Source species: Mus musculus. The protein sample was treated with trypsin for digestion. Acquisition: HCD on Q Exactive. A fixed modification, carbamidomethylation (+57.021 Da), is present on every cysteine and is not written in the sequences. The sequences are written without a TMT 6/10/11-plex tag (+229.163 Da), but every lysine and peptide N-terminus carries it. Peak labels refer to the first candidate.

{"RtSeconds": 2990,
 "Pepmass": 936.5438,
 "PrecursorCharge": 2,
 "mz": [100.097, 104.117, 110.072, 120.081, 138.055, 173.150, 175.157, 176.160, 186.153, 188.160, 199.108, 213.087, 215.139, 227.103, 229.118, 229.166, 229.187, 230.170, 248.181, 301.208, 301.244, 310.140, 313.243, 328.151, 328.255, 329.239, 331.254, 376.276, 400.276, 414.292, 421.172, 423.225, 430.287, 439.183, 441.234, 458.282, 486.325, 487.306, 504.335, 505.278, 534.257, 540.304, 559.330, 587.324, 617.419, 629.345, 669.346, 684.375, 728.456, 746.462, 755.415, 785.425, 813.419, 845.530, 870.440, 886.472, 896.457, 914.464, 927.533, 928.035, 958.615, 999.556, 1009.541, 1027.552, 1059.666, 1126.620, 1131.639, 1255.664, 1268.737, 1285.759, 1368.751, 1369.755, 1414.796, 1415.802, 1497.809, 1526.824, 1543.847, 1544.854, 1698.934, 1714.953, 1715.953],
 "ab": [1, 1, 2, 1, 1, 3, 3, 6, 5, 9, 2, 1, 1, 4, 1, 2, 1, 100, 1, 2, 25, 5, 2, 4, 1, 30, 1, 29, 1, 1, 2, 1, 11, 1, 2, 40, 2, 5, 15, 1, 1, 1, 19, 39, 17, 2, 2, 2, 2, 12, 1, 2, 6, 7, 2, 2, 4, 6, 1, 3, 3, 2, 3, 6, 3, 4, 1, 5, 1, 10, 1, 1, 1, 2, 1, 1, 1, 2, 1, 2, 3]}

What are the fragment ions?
{"cleaved tag": 230.17, "b2": 458.28, "b3": 587.32, "b1": 329.24, "y1": 376.28, "a1": 301.24, "a3": 559.33, "y3": 617.42, "y2": 504.34, "y4": 746.46, "a2": 430.29, "y9": 1285.76, "y5": 845.53, "b5": 813.42, "b6": 914.46, "b7": 1027.55, "b9": 1255.66, "y2-NH3": 487.31, "internal-PET-H2O": 310.14, "b6-H2O": 896.46, "b8": 1126.62, "internal-PET": 328.15, "internal-EP": 227.10, "y6": 958.62, "prec-NH3²⁺": 928.04, "y7": 1059.67, "b7-H2O": 1009.54, "a5": 785.43, "y11 13C": 1544.85, "y2-H2O": 486.33, "internal-PETL": 441.23, "y4-H2O": 728.46, "internal-EP-CO": 199.11, "internal-PETLVE": 669.35, "b4": 684.38, "y10 13C": 1415.80, "a7": 999.56, "a6": 886.47, "b10 13C": 1369.76, "y11": 1543.85, "y10": 1414.80, "b10": 1368.75, "internal-VE": 229.12, "internal-TL": 215.14, "internal-PETLV": 540.30, "prec-H2O²⁺": 927.53, "y9-NH3": 1268.74, "y11-NH3": 1526.82}

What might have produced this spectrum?
#1 VEEPETLVELQK 99%

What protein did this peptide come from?
ATP synthase mitochondrial F1 complex assembly factor 2 (Atpaf2, Q91YY4), residues 144 to 155.

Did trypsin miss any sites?
Missed cleavages: none.

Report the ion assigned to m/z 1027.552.
m/z 1027.552, ion b7, the first 7 residues (VEEPETL), charge 1+.

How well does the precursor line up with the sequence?
+3.9 ppm, based on a calculated m/z of 936.5401.